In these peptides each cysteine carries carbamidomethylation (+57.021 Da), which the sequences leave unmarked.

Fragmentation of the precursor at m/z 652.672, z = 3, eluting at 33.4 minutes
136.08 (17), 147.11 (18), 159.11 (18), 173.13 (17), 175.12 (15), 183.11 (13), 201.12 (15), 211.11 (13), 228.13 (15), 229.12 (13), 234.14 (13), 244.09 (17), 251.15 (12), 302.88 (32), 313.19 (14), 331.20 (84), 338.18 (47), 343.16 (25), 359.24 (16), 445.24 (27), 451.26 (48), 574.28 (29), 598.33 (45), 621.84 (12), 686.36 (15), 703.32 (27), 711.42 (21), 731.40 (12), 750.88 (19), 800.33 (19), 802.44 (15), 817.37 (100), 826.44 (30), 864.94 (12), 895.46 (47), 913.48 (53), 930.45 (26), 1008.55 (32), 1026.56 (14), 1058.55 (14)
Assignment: unassigned
Precursor neutral mass: 1954.994 Da

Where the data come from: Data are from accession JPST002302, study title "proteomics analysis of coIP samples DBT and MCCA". Organism of origin: Mus musculus. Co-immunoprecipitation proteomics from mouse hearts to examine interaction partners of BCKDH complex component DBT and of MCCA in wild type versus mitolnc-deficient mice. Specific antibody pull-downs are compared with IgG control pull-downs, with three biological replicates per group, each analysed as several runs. Heart lysates in RIPA buffer immunoprecipitated with anti-DBT, anti-MCCA or IgG on protein G beads; tryptic peptides analysed label-free by nanoLC C18 on Q Exactive HF, positive ESI, data-dependent acquisition. Sample conditions: genotype: wild type; treatment: anti-DBT antibody pull-down. Proteolytic enzyme: trypsin. Frag. method: HCD.